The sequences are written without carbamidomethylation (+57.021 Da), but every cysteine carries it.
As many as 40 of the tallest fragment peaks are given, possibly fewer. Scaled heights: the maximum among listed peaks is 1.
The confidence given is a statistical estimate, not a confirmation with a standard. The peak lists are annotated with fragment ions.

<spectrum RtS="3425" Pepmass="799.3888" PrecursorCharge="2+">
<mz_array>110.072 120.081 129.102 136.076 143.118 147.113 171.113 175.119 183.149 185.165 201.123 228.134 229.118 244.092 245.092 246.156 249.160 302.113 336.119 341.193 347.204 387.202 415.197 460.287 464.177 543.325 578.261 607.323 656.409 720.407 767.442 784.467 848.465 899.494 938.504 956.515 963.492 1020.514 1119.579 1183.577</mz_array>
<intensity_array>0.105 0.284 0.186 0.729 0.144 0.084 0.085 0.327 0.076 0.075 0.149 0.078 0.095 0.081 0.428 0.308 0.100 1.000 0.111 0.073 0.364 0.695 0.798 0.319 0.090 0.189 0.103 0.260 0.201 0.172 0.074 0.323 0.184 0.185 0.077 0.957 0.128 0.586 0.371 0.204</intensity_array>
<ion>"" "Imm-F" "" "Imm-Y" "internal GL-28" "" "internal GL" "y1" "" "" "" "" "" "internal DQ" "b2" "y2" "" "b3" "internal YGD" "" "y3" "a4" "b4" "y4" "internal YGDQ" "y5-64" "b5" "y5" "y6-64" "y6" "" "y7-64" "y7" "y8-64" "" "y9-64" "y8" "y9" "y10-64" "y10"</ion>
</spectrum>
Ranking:
* FN[Ammonia-loss]GLYGDQLM[Oxidation]LTAR: 0.75

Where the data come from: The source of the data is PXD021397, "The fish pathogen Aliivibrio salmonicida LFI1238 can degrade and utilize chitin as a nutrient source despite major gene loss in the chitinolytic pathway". Organism(s): Aliivibrio salmonicida LFI1238. The sample: strain: LFI1238; medium: minimal medium with 1% beta-chitin as sole carbon source; time: mid-exponential phase. Peptides were generated by digestion with trypsin. Fragmentation: HCD; instrument: Q Exactive.